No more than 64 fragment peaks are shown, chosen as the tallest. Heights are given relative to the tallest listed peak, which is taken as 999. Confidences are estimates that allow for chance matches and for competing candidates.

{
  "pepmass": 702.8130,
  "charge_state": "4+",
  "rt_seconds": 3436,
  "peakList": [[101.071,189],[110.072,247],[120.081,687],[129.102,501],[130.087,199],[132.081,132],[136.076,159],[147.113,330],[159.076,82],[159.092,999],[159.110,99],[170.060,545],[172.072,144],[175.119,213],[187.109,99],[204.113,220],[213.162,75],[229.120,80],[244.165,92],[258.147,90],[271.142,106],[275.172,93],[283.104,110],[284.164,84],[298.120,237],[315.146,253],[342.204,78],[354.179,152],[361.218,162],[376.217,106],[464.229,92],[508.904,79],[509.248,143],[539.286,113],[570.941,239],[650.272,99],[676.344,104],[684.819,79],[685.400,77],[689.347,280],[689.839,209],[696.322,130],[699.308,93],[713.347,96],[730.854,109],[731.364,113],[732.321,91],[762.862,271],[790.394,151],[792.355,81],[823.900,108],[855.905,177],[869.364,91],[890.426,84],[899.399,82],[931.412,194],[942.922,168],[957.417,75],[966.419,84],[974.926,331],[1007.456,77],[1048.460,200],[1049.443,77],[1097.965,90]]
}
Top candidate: WQQGNVFSC[Trioxidation]SVM[Oxidation]HEALHNHYTQK [90%]
PTMs: trioxidation on C9 and oxidation on M12
Elemental formula: C120H174N36O39S2
Calculated mass: 2807.2180 Da
Precursor mass error: +1.7 ppm
Explained intensity: 69%
Cleavages seen: 15 of 22
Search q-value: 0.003
Order taken from the database: W1-Q2, Q3-N5, S10-V11, H13-L16
Peak identities: [(101.071, "immonium Q"), (110.072, "immonium H"), (120.081, "immonium F"), (129.102, "y1-H2O"), (130.087, "y1-NH3"), (136.076, "immonium Y"), (147.113, "y1"), (159.092, "immonium W"), (172.072, "internal-GN"), (187.109, "internal-SV"), (258.147, "y2-NH3"), (271.142, "internal-GNV"), (275.172, "y2"), (298.120, "b2-NH3"), (315.146, "b2"), (376.217, "y3"), (464.229, "y7++"), (508.904, "y12+++"), (539.286, "y4"), (570.941, "y14+++"), (650.272, "y16+++"), (676.344, "y5"), (689.347, "y11++"), (696.322, "b6-NH3"), (699.308, "y17+++"), (713.347, "b6"), (730.854, "y12-CH4SO++"), (732.321, "y18+++"), (762.862, "y12++"), (790.394, "y6"), (855.905, "y14++"), (931.412, "y15++"), (942.922, "y16-CH4SO++"), (966.419, "y16-NH3++"), (974.926, "y16++"), (1048.460, "y17++"), (1097.965, "y18++")]

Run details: The sample originates from Homo sapiens. The sample was digested using trypsin. Fragmentation used: HCD.